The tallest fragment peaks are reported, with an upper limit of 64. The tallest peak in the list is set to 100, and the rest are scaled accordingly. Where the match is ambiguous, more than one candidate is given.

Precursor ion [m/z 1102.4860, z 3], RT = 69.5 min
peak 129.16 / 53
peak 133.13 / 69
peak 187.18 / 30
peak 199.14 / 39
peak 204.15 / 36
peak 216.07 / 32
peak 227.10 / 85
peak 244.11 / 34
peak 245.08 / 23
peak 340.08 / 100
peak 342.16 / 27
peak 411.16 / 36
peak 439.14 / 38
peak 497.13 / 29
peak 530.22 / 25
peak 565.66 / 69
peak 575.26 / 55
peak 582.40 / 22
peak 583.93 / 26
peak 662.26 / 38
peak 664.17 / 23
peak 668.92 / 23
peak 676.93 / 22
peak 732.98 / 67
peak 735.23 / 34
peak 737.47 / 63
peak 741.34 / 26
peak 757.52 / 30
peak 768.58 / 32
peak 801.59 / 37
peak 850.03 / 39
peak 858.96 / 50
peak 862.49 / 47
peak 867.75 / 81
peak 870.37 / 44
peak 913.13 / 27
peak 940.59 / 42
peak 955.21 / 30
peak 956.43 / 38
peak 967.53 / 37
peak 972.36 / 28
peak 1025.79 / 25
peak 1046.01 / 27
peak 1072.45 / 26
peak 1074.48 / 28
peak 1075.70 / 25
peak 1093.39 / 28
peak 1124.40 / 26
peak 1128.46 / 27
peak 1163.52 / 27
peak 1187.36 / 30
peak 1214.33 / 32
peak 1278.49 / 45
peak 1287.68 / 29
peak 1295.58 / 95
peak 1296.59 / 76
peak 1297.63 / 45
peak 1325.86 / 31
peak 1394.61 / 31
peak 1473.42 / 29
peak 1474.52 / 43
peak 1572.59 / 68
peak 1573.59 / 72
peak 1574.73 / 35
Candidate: ASKPEDIEEEDDDVPELVGNFDEASKNEAN
Assignment confidence: good
Elemental formula: C137H209N35O60; Theoretical neutral mass: 3304.4379 Da; Precursor error: -0.5 ppm; Explained intensity: 35%; Bonds covered: 13 of 29; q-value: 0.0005; Source protein: Transcription factor BTF3 homolog 4 (btf3l4, Q4KLF5); Protein positions: 129-158
Matched peaks: 1295.58 [y(12)], 867.75 [y(16) 2+], 1296.59 [y(12) isotope], 133.13 [y(1)], 1572.59 [b(14)], 737.47 [b(13) 2+], 575.26 [y(5)], 862.49 [y(8)], 870.37 [b(8)], 662.26 [y(6)], 956.43 [b(17) 2+], 204.15 [y(2)], 1394.61 [y(13)], 187.18 [y(2)-NH3], 1473.42 [b(13)], 1128.46 [b(10)], 741.34 [b(7)], 1124.40 [y(10)], 1025.79 [b(19)-H2O 2+ or b(19)-NH3 2+]

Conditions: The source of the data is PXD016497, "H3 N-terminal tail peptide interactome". This one is from Xenopus laevis. Recorded for this sample: material: egg extract; extract: biotinylated H3.3 N-terminal tail peptide pull-down, streptavidin beads. Digestion protease: trypsin. The peptide ions were fragmented by HCD; the mass spectrometer was Orbitrap Fusion. Fragment masses are of low resolution, good to about 0.5 m/z.